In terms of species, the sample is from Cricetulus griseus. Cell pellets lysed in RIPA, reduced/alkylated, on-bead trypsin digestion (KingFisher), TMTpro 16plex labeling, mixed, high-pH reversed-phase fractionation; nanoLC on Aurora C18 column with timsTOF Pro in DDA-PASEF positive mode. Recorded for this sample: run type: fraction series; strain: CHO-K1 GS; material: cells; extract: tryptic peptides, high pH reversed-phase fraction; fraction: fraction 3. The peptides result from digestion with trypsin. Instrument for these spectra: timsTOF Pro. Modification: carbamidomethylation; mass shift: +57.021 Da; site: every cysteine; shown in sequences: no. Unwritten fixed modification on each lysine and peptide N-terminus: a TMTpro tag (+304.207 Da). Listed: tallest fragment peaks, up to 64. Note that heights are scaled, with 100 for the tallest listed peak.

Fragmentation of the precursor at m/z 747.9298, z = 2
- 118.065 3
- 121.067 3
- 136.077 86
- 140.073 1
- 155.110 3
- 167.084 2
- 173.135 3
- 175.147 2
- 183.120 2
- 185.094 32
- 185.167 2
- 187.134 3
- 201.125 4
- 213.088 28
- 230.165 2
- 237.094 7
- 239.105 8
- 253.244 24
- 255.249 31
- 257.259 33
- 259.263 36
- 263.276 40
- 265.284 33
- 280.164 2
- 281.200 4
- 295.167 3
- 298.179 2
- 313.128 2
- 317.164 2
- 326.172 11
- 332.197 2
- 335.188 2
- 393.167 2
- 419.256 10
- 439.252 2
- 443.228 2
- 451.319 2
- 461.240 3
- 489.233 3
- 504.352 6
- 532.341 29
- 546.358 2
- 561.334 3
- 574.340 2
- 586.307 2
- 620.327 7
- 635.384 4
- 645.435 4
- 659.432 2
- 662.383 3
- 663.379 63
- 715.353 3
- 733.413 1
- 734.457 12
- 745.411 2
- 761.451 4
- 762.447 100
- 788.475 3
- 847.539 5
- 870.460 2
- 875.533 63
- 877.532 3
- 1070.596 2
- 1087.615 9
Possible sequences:
1. NIMVIPDLYL (secure, 99%)
Mods: only the fixed ones; Chemical formula: C64[13C]7H116N12[15N]2O18S; Backbone bonds with an ion: 7 of 9; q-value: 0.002; Protein match: Glutamate dehydrogenase 1, mitochondrial (Glud1, A0A8C2MML4); Location: 421-430; Protein's organism: Cricetulus griseus; Observed mass: 1493.845 Da; Termini: one end was not made by the enzyme
Interpreted peaks: y2 at 295.17, y5 at 620.33, y6 at 733.41, b1 at 419.26, b2 at 532.34, b3 at 663.38, b4 at 762.45, b5 at 875.53, b7 at 1087.62, b7-17 at 1070.60, a2 at 504.35, a3 at 635.38, a4 at 734.46, a5 at 847.54, PD internal at 213.09, IPD internal at 326.17, IPDL internal at 439.25, PDLY internal at 489.23, imm. Y at 136.08